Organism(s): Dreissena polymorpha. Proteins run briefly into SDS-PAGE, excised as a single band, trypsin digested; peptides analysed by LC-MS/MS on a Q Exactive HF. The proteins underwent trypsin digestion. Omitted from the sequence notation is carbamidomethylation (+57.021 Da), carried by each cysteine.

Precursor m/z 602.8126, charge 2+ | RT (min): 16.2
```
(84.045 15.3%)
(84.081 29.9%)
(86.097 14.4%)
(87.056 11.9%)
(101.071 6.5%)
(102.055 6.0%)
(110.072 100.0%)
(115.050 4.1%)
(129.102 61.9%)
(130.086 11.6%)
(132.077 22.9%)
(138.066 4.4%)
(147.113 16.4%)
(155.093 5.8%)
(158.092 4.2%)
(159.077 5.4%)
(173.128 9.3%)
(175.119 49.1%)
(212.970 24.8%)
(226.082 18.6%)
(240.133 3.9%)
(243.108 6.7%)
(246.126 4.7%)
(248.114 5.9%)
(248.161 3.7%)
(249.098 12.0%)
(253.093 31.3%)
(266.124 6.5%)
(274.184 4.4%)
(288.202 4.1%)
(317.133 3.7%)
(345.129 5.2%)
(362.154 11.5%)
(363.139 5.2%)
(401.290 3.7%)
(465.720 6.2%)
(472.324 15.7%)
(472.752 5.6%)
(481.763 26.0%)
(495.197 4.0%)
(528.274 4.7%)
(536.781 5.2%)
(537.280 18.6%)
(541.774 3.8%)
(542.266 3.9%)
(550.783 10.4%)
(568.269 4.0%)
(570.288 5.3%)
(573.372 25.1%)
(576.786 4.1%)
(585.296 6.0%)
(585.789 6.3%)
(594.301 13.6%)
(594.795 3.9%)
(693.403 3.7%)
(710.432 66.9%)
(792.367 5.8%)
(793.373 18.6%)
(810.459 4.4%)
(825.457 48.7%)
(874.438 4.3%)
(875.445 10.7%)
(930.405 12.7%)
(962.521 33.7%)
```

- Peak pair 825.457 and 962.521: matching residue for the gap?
  The separation is 137.064, consistent with histidine (H) at residue mass 137.059.

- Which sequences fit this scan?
  NQHDHTALLR (0.99)

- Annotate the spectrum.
  y1 (175.119); y2 (288.202); y3 (401.290); y4 (472.324); y5 (573.372); y6 (710.432); y7 (825.457); y8 (962.521); y8^2+ (481.763); b2 (243.108); b4 (495.197); y1-NH3 (158.092); y6-NH3 (693.403); y8-H2O^2+ (472.752); y9-H2O^2+ (536.781); y9-NH3^2+ (537.280); b2-NH3 (226.082); b3-H2O (362.154); b3-NH3 (363.139); a1 (87.056); precursor-NH3^2+ (594.301); internal HD (253.093); internal QH (266.124); imm. Q-NH3 (84.045); imm. L/I (86.097); imm. Q (101.071); imm. H (110.072)

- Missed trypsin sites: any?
  Count: 0.